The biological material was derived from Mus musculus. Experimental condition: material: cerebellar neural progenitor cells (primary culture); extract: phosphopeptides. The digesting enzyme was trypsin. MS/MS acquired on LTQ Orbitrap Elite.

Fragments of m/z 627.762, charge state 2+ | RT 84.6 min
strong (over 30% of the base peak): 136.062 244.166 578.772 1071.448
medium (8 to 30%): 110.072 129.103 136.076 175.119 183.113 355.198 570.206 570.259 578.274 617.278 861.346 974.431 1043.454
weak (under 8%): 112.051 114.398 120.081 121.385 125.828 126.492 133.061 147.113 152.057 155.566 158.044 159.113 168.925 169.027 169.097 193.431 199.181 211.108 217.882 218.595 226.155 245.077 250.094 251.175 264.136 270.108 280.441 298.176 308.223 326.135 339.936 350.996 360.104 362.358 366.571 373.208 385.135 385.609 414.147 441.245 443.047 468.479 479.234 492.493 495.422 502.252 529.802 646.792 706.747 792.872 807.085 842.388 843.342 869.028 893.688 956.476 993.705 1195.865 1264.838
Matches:
1. LS(ph)LDEDEEPK (firm)
Matched intensity: 34%
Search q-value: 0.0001
Assigned peaks: [(578.77, "parent-H3PO4(2+)"), (244.17, "y2"), (861.35, "y7"), (183.11, "b2-H3PO4"), (129.10, "y1-H2O"), (617.28, "y5"), (1043.45, "y9-H3PO4"), (355.20, "y3-H2O"), (974.43, "y8"), (147.11, "y1"), (502.25, "y4"), (360.10, "int. DED"), (373.21, "y3"), (226.16, "y2-H2O"), (843.34, "y7-H2O")]